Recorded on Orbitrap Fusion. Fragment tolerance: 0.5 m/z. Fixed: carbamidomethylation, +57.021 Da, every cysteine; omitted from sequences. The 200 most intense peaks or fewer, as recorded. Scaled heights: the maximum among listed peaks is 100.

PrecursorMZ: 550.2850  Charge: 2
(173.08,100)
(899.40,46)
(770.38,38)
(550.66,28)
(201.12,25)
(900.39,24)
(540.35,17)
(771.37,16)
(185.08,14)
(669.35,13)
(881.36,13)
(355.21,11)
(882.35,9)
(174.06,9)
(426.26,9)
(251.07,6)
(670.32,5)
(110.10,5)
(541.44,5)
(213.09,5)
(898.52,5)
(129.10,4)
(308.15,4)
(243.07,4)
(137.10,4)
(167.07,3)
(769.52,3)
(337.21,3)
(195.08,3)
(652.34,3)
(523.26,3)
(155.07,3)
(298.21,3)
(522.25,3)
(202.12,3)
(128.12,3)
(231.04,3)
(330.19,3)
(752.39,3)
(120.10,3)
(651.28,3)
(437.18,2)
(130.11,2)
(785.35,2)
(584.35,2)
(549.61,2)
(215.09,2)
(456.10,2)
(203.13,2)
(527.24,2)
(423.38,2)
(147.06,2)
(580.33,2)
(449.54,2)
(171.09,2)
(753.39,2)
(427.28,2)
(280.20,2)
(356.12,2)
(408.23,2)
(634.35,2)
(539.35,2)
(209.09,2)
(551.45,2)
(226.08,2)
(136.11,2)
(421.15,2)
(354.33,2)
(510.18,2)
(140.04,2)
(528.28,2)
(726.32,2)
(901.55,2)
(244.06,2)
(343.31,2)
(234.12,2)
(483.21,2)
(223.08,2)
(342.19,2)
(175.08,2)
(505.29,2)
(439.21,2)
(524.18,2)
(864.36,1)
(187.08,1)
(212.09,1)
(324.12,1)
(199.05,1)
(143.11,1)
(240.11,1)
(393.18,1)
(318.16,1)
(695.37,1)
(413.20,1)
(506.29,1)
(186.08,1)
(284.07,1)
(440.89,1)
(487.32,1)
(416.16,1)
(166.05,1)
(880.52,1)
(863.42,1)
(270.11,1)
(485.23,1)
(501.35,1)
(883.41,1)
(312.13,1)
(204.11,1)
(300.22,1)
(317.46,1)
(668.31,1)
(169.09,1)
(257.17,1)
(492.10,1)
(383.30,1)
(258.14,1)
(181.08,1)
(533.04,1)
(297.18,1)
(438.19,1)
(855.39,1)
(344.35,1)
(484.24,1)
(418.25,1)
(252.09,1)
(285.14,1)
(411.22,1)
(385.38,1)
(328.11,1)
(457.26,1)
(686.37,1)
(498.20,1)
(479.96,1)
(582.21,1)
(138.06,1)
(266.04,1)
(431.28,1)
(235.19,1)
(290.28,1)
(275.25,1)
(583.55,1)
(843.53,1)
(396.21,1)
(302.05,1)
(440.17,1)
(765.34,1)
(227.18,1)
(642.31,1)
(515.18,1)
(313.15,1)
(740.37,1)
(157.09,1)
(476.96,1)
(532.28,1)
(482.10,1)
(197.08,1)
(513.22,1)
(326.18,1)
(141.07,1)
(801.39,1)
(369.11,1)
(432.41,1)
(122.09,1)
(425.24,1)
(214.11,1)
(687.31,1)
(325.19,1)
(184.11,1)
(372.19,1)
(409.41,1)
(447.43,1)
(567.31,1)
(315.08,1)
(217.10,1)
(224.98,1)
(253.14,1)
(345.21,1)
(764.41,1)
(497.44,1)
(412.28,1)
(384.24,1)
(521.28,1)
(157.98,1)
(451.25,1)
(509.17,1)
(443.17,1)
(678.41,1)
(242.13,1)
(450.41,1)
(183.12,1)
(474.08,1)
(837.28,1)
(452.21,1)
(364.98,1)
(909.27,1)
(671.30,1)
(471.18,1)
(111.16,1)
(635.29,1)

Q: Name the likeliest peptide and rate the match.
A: SLETENAGLR[+10.0083] [0.99]

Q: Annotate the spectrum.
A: 167.07 (y(1)-H2O+), 173.08 (a(2)+), 185.08 (y(1)+), 201.12 (b(2)+), 298.21 (y(2)+), 330.19 (b(3)+), 337.21 (y(3)-H2O+), 355.21 (y(3)+), 356.12 (y(3)+ isotope), 426.26 (y(4)+), 427.28 (y(4)+ isotope), 522.25 (y(5)-H2O+), 523.26 (y(5)-NH3+), 540.35 (y(5)+), 651.28 (y(6)-H2O+), 652.34 (y(6)-NH3+), 669.35 (y(6)+), 670.32 (y(6)+ isotope), 752.39 (y(7)-H2O+), 770.38 (y(7)+), 771.37 (y(7)+ isotope), 785.35 (b(8)-NH3+), 881.36 (y(8)-H2O+), 882.35 (y(8)-H2O+ isotope), 899.40 (y(8)+), 900.39 (y(8)+ isotope)

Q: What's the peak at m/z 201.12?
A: m/z 201.12 is due to b(2)+, that is, the first 2 residues (SL), charge 1+.

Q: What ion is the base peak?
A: m/z 173.08 is assigned as a(2)+, that is, the first 2 residues (SL), charge 1+, minus CO.

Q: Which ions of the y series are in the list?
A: y1, y2, y3, y4, y5, y6, y7 and y8.